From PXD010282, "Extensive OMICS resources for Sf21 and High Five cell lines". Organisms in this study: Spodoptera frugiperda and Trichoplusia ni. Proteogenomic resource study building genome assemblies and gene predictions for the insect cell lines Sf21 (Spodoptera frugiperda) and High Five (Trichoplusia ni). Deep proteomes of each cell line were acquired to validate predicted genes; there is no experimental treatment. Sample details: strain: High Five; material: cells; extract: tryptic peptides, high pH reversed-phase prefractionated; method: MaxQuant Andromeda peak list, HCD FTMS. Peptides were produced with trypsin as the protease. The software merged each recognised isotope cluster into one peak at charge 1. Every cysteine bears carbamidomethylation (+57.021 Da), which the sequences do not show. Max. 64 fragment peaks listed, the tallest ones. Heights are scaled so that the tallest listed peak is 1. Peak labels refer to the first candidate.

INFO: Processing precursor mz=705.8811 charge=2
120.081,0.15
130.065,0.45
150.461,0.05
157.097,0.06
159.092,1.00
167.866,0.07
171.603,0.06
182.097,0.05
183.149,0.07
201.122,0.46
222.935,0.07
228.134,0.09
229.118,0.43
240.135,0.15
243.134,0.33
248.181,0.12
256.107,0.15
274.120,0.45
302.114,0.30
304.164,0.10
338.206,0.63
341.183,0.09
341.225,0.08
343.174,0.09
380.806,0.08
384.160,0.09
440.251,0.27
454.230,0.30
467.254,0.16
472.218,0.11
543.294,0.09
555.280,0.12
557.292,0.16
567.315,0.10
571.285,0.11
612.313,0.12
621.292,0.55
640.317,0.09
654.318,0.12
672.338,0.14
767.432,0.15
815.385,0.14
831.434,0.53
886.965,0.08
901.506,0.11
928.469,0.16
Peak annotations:
621.292,y5
831.434,y7
338.206,b3
467.254,b4
557.292,y5-CH4SO
767.432,y7-CH4SO
Candidate: [-17.0265]-QLLELPLPETM[+15.9949]K
Reliability: 0.90
Elemental formula: C64H107N13O20S | Calculated mass: 1409.7476 Da | Error: +0.0 ppm | Cleavages seen: 4 of 11 | Neutral mass: 1409.748 Da | Order not fixed by the main ion series: Q1-L3, P6-L7, P8-K12